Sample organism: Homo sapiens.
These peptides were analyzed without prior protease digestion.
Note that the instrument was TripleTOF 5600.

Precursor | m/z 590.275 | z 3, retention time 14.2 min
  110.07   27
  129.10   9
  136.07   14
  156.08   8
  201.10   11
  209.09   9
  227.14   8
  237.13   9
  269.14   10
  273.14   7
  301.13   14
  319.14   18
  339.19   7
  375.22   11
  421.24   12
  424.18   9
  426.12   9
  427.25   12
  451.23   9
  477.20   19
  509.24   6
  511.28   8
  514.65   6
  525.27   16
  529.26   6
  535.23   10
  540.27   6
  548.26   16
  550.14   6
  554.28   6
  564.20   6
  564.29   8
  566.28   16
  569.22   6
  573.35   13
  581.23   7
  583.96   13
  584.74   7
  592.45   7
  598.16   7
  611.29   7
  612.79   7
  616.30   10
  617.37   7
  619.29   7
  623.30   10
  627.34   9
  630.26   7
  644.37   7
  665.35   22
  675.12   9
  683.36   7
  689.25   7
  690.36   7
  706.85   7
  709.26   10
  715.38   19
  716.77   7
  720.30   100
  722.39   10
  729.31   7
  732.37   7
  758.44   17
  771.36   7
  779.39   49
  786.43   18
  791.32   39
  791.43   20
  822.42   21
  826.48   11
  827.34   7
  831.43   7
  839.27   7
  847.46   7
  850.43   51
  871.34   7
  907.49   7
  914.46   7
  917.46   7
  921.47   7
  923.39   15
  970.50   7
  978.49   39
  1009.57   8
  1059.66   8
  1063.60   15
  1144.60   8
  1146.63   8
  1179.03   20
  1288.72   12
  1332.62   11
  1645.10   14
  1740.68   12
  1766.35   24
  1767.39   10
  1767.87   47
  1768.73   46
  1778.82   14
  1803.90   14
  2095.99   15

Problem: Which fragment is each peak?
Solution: {"y2+ +YH": 319.14, "y4+ +GT": 477.20, "y7+ +GDA": 720.30, "y8+ +A": 791.32, "b4+": 566.28, "b5+ +V": 665.35, "b7+ +GG": 779.39, "b8+ +A": 850.43, "b9+ +Q": 978.49, "b10++ +A": 525.27, "b12++ +GD": 611.29, "y2-H2O+": 301.13, "b4-H2O+": 548.26, "b8-CH4SO+": 786.43, "b14-NH3+": 1332.62, "immonium H": 110.07, "immonium Y": 136.07}

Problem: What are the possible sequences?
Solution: YRM[Oxidation]VVGGAQAGDAGTYH
Conf.: 99%

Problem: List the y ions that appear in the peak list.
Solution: y2, y4, y7 and y8.